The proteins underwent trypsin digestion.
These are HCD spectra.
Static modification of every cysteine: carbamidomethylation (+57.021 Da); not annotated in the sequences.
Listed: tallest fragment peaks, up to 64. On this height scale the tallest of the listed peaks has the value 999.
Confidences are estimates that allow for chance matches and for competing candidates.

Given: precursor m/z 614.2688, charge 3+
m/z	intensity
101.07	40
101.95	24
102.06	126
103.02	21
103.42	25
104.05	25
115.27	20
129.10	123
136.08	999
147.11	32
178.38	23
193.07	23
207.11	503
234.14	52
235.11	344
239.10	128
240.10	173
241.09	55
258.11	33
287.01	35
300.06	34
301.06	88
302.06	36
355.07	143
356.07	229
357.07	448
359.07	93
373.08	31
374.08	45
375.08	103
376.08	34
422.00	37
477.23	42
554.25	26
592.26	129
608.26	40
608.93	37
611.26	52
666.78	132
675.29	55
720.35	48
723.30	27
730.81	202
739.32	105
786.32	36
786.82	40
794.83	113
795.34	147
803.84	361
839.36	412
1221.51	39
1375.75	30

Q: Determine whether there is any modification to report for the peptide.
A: Yes, namely deamidation on N11.

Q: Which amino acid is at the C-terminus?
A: That is lysine (K).

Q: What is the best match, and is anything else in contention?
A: YAEQQNEEEKN[Deamidated]ENSK [95%]

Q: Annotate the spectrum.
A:
- Imm-Q, 101.07
- Imm-E, 102.06
- y1-H2O, 129.10
- Imm-Y, 136.08
- y1, 147.11
- a2, 207.11
- y2, 234.14
- b2, 235.11
- internal EQ-H2O, 240.10
- internal EQ, 258.11
- y4, 477.23
- y5, 592.26
- precursor-H2O³⁺, 608.26
- y10²⁺, 611.26
- y11-NH3²⁺, 666.78
- y11²⁺, 675.29
- y6, 720.35
- y12-NH3²⁺, 730.81
- y12²⁺, 739.32
- y13-H2O²⁺, 794.83
- y13²⁺, 803.84
- y14²⁺, 839.36
- y10, 1221.51

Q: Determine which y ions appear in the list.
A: y1, y2, y4, y5, y6, y10, y11, y12, y13 and y14.

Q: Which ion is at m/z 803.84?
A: The peak at m/z 803.84 belongs to y13²⁺, i.e. the last 13 residues (EQQNEEEKNENSK), charge 2+.

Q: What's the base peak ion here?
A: The identity of the m/z 136.08 peak is Imm-Y: the immonium ion of tyrosine.